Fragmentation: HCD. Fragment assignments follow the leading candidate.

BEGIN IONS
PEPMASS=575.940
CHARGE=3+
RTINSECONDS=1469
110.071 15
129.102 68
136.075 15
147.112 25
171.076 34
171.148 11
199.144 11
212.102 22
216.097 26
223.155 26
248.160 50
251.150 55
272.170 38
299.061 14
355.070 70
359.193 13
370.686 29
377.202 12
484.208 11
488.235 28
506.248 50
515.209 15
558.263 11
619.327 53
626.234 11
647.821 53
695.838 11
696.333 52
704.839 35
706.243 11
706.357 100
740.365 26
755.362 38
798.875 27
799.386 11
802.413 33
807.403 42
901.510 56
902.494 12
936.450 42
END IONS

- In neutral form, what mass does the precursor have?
  Result 1724.798 Da; calc: (m/z − 1.00728) × 3.

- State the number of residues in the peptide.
  Residue count: 15.

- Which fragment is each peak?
  706.357: y6+ | 129.102: y1-H2O+ | 619.327: y5+ | 647.821: y11++ | 696.333: y12-NH3++ | 248.160: y2+ | 506.248: y4+ | 807.403: y7+ | 936.450: y8+ | 755.362: y13++ | 704.839: y12++ | 488.235: y4-H2O+ | 798.875: y14++ | 216.097: TN internal | 147.112: y1+ | 515.209: b5-H2O+ | 359.193: y3-H2O+ | 377.202: y3+ | 695.838: y12-H2O++

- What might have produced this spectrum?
  - ESTNTEKETSLEETK (secure)

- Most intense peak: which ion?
  That's y6+ at m/z 706.357, in other words the last 6 residues (SLEETK), charge 1+.

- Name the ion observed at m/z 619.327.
  The annotation at m/z 619.327 is y5+, which stands for the last 5 residues (LEETK), charge 1+.

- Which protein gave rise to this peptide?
  E3 ubiquitin-protein ligase HUWE1 (HUWE1, Q7Z6Z7), residues 1727 to 1741.